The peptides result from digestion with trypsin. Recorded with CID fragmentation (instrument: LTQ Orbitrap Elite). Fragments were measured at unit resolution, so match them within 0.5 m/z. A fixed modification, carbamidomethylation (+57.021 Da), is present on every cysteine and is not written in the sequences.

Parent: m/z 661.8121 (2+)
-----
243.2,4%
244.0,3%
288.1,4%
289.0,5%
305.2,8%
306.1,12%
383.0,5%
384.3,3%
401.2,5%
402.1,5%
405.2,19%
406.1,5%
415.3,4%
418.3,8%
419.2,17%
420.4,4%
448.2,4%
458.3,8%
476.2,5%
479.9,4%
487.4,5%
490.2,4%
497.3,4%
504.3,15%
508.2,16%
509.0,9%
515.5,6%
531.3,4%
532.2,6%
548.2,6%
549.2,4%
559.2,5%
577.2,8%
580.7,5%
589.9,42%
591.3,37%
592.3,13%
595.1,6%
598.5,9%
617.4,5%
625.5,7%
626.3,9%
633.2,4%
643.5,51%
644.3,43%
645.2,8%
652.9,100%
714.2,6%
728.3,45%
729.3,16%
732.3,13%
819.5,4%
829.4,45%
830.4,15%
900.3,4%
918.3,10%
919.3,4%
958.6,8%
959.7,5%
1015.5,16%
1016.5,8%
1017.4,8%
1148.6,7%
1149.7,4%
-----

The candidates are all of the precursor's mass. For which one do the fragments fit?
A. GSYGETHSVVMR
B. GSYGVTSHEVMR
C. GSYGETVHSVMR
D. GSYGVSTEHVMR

GSYGETHSVVMR, option A. Matched b and y ions stand at 20 for A, 12 for B, 16 for C and 12 for D.

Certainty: 0.99
Peaks accounted for:
288.1: y2-H2O
289.0: y2-NH3
306.1: y2
405.2: y3
406.1: y3 M+1
415.3: y7++
476.2: b5-H2O
504.3: y4
508.2: y9++
577.2: b6-H2O
589.9: y10++
591.3: y5
592.3: y5 M+1
595.1: b6
633.2: y11++
652.9: precursor-H2O++
714.2: b7-H2O
728.3: y6
729.3: y6 M+1
732.3: b7
829.4: y7
830.4: y7 M+1
900.3: b9-H2O
918.3: b9
919.3: b9 M+1
1015.5: y9
1016.5: y9 M+1
1148.6: b11
1149.7: b11 M+1